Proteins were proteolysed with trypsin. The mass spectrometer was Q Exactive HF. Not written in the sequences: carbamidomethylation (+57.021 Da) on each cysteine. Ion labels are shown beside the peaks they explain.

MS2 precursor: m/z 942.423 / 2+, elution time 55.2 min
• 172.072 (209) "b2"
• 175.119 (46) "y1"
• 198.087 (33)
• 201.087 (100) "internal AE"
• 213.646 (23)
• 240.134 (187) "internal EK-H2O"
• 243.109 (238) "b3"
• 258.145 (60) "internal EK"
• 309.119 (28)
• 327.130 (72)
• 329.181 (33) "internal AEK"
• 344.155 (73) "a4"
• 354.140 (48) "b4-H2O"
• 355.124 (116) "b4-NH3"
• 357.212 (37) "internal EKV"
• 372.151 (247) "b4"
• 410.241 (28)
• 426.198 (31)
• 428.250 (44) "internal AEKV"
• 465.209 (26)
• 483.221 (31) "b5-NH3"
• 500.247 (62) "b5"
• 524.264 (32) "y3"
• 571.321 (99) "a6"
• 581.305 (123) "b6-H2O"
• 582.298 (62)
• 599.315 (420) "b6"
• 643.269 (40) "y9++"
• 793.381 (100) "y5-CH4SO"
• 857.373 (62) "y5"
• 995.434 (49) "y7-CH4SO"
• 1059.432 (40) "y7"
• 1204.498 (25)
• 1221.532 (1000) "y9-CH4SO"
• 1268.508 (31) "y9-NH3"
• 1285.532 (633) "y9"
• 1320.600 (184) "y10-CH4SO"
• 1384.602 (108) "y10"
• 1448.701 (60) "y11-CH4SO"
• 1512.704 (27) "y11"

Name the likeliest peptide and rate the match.
GNAEKVPESDM(ox)WWYR (0.99)